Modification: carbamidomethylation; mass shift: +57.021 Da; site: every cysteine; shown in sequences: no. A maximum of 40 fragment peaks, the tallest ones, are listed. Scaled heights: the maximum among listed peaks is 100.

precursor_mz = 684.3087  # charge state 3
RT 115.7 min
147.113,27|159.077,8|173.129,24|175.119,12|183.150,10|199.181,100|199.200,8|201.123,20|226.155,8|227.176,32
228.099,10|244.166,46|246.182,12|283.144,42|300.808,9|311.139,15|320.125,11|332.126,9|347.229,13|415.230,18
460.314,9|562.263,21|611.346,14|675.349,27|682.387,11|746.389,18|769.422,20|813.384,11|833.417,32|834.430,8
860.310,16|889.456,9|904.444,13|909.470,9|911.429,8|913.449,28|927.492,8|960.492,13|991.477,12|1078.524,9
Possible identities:
1. YFDS[Formyl]FGDLSSASAIM[Oxidation]GNPK | medium
2. [Formyl]-YFDSFGDLSSASAIM[Oxidation]GNPK | very low
The fragments leave the site open.
Measured neutral mass: 2049.904 Da
Assignments (first sequence):
147.113 y1
159.077 SA internal
173.129 LS-CO internal
201.123 LS internal
226.155 y2-H2O
244.166 y2
283.144 a2
311.139 b2
320.125 S[Formyl]FG internal
415.230 y4
562.263 y5
675.349 y6
682.387 y7-CH4SO
746.389 y7
769.422 y8-CH4SO
813.384 y16^2
833.417 y8
860.310 b7
927.492 y10-CH4SO
991.477 y10
1078.524 y11

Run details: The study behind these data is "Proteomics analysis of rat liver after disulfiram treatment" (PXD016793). Sample species: Rattus norvegicus. Sample conditions: strain: Sprague-Dawley; material: liver; treatment: disulfiram; dose: 100 mg/kg body weight; medium: standard diet; time: 12 weeks. Proteins were digested with trypsin. Run on Q Exactive, fragmented with HCD.